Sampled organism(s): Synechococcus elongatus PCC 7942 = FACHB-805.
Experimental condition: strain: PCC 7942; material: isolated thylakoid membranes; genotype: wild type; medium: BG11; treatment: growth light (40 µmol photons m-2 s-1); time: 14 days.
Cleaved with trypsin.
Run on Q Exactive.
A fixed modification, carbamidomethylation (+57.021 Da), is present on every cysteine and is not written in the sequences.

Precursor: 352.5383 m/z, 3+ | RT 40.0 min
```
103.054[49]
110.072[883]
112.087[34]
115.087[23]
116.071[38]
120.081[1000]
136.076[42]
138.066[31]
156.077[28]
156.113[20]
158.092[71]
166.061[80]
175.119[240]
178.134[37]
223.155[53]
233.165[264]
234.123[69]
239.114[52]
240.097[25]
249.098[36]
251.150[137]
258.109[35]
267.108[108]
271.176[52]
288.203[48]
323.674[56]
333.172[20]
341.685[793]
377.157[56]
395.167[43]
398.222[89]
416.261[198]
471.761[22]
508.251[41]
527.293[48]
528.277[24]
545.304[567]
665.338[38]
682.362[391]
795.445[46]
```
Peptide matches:
1. IFLHEQLR	confident
Mods: none
Chemical formula: C49H78N14O12
Calculated mass: 1054.5924 Da
Matched intensity: 90%
Backbone bonds with an ion: 7 of 7
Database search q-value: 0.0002
From protein: Protein translocase subunit SecA (secA, Q55357)
Protein's organism: Synechococcus elongatus
Residues whose order the peaks leave open: none
Fragment matches:
```
103.054[49] "unknown"
110.072[883] "immonium H"
112.087[34] "immonium R-NH3"
115.087[23] "unknown"
116.071[38] "unknown"
120.081[1000] "immonium F"
136.076[42] "unknown"
138.066[31] "unknown"
156.077[28] "unknown"
156.113[20] "unknown"
158.092[71] "y1-NH3"
166.061[80] "unknown"
175.119[240] "y1"
178.134[37] "unknown"
223.155[53] "int(LH-CO)"
233.165[264] "a2"
234.123[69] "unknown"
239.114[52] "int(HE-CO)"
240.097[25] "int(EQ-H2O)"
249.098[36] "int(HE-H2O)"
251.150[137] "int(LH)"
258.109[35] "int(EQ)"
267.108[108] "int(HE)"
271.176[52] "y2-NH3"
288.203[48] "y2"
323.674[56] "unknown"
333.172[20] "y5-NH3(2+)"
341.685[793] "y5(2+)"
377.157[56] "int(HEQ-H2O)"
395.167[43] "int(HEQ)"
398.222[89] "unknown"
416.261[198] "y3"
471.761[22] "y7(2+)"
508.251[41] "int(LHEQ)"
527.293[48] "y4-H2O"
528.277[24] "y4-NH3"
545.304[567] "y4"
665.338[38] "y5-NH3"
682.362[391] "y5"
795.445[46] "y6"
```